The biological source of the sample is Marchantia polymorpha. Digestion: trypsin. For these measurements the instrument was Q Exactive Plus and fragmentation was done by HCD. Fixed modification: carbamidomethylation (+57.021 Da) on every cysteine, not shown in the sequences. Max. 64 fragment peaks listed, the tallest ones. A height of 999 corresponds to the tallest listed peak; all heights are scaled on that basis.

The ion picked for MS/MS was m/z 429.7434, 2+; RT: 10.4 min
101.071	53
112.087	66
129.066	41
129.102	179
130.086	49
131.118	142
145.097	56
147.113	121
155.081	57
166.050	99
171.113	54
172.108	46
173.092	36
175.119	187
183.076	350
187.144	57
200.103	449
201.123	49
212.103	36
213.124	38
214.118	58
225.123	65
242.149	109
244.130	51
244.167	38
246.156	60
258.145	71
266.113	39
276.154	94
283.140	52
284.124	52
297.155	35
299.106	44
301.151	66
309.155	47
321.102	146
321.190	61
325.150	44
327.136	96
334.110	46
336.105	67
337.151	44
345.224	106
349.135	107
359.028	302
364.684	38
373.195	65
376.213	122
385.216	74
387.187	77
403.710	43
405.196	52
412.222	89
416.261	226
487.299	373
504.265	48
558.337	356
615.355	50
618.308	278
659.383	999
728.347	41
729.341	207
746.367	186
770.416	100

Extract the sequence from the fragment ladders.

The precursor at m/z 429.7434 with charge 2+ has a neutral mass of 857.472 Da.

The y series goes from the C-terminus, and its starting value is water plus a proton (19.018):
y1 175.119: +156.101 = R
y2 246.156: +71.037 = A
y3 345.224: +99.068 = V
y4 416.261: +71.037 = A
y5 487.299: +71.038 = A
y6 558.337: +71.038 = A
y7 659.383: +101.046 = T
Spacing between the final y ion and MH+: 199.10 = a gap that may be A + Q (this step gives no order)

b ladder, read from the N-terminal end, beginning with a proton (1.007):
b2 200.103: +199.096 = a gap that may be A + Q (this step gives no order)
b3 301.151: +101.048 = T

So far the sequence reads (199.096 Da)TAAAVAR, with masses in place of the unread parts.

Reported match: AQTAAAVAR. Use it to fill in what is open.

AQ weighs 199.096, for the gap of 199.096.
Calculated mass 857.472 Da; observed 857.472 Da.

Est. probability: 99%
Fragment assignments:
y1: 175.119
y2: 246.156
y3: 345.224
y4: 416.261
y5: 487.299
y6: 558.337
y7: 659.383
b2: 200.103
b3: 301.151
y7-H2O++: 321.190
y8-NH3: 770.416
y8-H2O++: 385.216
b2-NH3: 183.076
b3-H2O: 283.140
b3-NH3: 284.124
a2: 172.108
int. TA-CO: 145.097
int. TA-H2O: 155.081
int. AV: 171.113
int. TA: 173.092
int. AAA: 214.118
int. AAV: 242.149
int. TAA: 244.130
imm. Q: 101.071
imm. R-NH3: 112.087